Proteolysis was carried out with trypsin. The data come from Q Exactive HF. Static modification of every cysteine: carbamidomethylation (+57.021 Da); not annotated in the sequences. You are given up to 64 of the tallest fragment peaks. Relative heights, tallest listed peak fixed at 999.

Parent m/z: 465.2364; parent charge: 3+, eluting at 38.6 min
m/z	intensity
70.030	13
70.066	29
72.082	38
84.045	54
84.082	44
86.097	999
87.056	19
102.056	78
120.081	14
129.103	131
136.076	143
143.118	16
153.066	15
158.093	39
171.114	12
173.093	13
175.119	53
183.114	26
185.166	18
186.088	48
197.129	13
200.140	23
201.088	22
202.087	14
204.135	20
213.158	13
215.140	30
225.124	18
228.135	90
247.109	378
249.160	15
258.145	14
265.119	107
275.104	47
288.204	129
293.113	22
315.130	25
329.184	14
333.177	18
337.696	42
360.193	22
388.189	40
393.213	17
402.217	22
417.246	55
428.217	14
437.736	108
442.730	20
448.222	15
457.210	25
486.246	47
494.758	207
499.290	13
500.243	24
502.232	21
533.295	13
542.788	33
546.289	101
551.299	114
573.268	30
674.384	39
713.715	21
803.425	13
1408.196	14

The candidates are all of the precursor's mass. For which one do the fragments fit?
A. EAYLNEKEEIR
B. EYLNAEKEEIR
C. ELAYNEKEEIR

Candidate B.

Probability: 99%
Fragment assignments:
175.119	y1
288.204	y2
417.246	y3
546.289	y4
674.384	y5
337.696	y5^2
803.425	y6
402.217	y6^2
437.736	y7^2
494.758	y8^2
551.299	y9^2
293.113	b2
158.093	y1-NH3
329.184	y5-NH3^2
393.213	y6-H2O^2
486.246	y8-NH3^2
542.788	y9-NH3^2
275.104	b2-H2O
388.189	b3-H2O
502.232	b4-H2O
573.268	b5-H2O
102.056	a1
265.119	a2
173.093	AE-CO internal
186.088	NA internal
200.140	LN-CO internal
201.088	AE internal
228.135	LN internal
258.145	EK internal
315.130	NAE internal
428.217	LNAE internal
84.045	imm(E-H2O)
84.082	imm(K-NH3)
86.097	imm(L/I)
87.056	imm(N)
136.076	imm(Y)